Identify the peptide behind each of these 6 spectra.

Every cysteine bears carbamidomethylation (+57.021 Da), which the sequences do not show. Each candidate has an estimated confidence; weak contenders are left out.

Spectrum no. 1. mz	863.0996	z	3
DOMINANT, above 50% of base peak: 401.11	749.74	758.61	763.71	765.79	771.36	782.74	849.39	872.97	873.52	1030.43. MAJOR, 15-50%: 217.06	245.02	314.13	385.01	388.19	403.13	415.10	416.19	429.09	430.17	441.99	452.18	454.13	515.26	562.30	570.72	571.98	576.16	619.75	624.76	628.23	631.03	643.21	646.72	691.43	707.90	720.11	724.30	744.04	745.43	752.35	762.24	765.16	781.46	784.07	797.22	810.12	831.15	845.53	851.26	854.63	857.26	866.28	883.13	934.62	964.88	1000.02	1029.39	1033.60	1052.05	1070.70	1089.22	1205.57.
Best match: MLSTQVLVGGEESGGIGYGTHIPER [fairly confident]
Bonds covered: 6 of 24
Order taken from the database: M1-L2, S3-V6, L7-G15, G17-G19, T20-I22, P23-R25
Annotation: 217.06 = a(2) | 245.02 = b(2) | 314.13 = b(3)-H2O | 401.11 = y(3) | 415.10 = b(4)-H2O | 515.26 = y(9)++ | 571.98 = y(10)++ | 619.75 = y(12)-H2O++ | 643.21 = b(6)-NH3 | 752.35 = y(6) | 857.26 = prec-H2O+++ | 964.88 = y(19)++ | 1029.39 = y(9)

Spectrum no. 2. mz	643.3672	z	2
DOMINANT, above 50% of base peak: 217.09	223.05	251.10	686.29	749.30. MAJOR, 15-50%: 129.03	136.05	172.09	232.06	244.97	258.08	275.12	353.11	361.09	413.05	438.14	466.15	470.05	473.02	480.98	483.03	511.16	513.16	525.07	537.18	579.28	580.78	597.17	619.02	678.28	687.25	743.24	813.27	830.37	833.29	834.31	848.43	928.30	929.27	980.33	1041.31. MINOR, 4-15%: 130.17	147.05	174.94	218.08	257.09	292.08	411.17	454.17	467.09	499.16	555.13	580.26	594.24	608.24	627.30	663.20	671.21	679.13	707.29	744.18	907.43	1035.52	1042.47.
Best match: HLQSLVAVYQK [confident]
Bonds covered: 9 of 10
Order taken from the database: H1-L2
Annotation: 129.03 = y(1)-H2O | 136.05 = imm. Y | 147.05 = y(1) | 223.05 = a(2) | 251.10 = b(2) | 257.09 = y(2)-H2O | 258.08 = y(2)-NH3 | 275.12 = y(2) | 361.09 = b(3)-H2O | 438.14 = y(3) | 454.17 = y(8)++ | 466.15 = b(4) | 537.18 = y(4) | 579.28 = b(5) | 608.24 = y(5) | 678.28 = b(6) | 679.13 = b(6) 13C | 707.29 = y(6) | 749.30 = b(7) | 830.37 = b(8)-H2O | 848.43 = b(8) | 907.43 = y(8) | 1035.52 = y(9)

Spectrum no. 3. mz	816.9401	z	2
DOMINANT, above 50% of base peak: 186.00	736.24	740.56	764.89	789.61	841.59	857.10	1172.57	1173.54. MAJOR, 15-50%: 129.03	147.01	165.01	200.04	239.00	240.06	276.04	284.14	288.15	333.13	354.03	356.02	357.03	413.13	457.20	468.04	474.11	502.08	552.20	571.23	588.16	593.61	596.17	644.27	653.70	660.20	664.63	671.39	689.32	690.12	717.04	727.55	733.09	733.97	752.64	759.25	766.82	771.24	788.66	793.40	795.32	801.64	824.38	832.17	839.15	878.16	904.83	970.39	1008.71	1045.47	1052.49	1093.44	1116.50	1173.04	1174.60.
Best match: ANFQGANLQNTILTK [fairly confident]
Bonds covered: 6 of 14
Order taken from the database: A1-N2, G5-Q9, N10-T11, I12-T14
Annotation: 129.03 = y(1)-H2O | 147.01 = y(1) | 186.00 = b(2) | 333.13 = b(3) | 474.11 = y(4) | 571.23 = b(6)-H2O | 689.32 = y(6) | 1172.57 = y(11)

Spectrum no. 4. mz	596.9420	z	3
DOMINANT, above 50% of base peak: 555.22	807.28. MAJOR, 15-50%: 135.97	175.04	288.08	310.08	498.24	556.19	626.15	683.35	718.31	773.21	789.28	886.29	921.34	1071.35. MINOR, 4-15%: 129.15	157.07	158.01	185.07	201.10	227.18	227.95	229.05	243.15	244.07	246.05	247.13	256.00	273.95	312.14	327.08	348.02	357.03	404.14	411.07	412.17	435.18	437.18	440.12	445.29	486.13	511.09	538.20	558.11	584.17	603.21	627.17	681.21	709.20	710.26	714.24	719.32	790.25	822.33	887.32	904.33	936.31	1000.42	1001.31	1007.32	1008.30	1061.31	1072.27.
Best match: [-17.0265]-QYVDHM[+15.9949]LNAYGSVHR [confident]
Bonds covered: 10 of 14
Order taken from the database: Q1-H5
Annotation: 135.97 = imm. Y | 157.07 = y(1)-H2O | 175.04 = y(1) | 312.14 = y(2) | 357.03 = b(3)-NH3 | 411.07 = y(3) | 498.24 = y(4) | 538.20 = y(5)-NH3 | 555.22 = y(5) | 556.19 = y(5) 13C | 626.15 = b(5) | 627.17 = b(5) 13C | 718.31 = y(6) | 719.32 = y(6) 13C | 773.21 = b(6) | 789.28 = y(7) | 790.25 = y(7) 13C | 886.29 = b(7) | 887.32 = b(7) 13C | 1000.42 = b(8) | 1071.35 = b(9) | 1072.27 = b(9) 13C

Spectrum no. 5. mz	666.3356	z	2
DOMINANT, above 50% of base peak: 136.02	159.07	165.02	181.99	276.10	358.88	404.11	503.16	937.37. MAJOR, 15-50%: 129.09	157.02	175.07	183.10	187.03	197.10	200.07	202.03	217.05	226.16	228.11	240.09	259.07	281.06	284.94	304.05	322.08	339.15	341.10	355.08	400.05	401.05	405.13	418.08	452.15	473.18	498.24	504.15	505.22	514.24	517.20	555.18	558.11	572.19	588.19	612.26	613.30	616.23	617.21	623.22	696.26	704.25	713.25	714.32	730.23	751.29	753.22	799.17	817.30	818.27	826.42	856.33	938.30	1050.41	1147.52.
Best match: FQQVINSFSVY [confident]
Bonds covered: 8 of 10
Order taken from the database: F1-Q2, F8-S9
Annotation: 136.02 = imm. Y | 181.99 = y(1) | 259.07 = b(2)-NH3 | 276.10 = b(2) | 281.06 = y(2) | 404.11 = b(3) | 405.13 = b(3) 13C | 503.16 = b(4) | 504.15 = b(4) 13C | 616.23 = b(5) | 713.25 = b(6)-NH3 | 714.32 = b(6)-NH3 13C | 730.23 = b(6) | 817.30 = b(7) | 818.27 = b(7) 13C

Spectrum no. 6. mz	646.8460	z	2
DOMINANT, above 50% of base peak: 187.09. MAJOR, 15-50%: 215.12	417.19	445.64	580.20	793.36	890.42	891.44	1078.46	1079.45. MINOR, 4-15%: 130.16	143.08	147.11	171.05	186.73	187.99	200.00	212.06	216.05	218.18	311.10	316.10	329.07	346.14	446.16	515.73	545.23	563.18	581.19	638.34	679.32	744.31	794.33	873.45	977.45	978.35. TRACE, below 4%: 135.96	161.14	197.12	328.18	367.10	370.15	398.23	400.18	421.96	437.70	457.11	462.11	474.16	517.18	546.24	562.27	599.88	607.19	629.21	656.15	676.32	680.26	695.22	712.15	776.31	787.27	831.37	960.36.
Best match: TITSPNVYAQAK [confident]
Bonds covered: 10 of 11
Order taken from the database: T1-I2
Annotation: 135.96 = imm. Y | 147.11 = y(1) | 187.09 = a(2) | 197.12 = b(2)-H2O | 215.12 = b(2) | 218.18 = y(2) | 316.10 = b(3) | 328.18 = y(3)-H2O | 329.07 = y(3)-NH3 | 346.14 = y(3) | 400.18 = y(4)-NH3 | 417.19 = y(4) | 445.64 = y(8)++ | 562.27 = y(5)-H2O | 563.18 = y(5)-NH3 | 580.20 = y(5) | 581.19 = y(5) 13C | 679.32 = y(6) | 680.26 = y(6) 13C | 776.31 = y(7)-NH3 | 793.36 = y(7) | 794.33 = y(7) 13C | 873.45 = y(8)-NH3 | 890.42 = y(8) | 891.44 = y(8) 13C | 960.36 = y(9)-NH3 | 977.45 = y(9) | 978.35 = y(9) 13C | 1078.46 = y(10) | 1079.45 = y(10) 13C

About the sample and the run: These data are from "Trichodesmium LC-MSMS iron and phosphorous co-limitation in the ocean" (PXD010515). Organism(s): Trichodesmium erythraeum IMS101. The sample: strain: IMS101. The proteins underwent trypsin digestion. For these measurements the instrument was Orbitrap Fusion. Expect fragment mass errors of up to 0.5 m/z.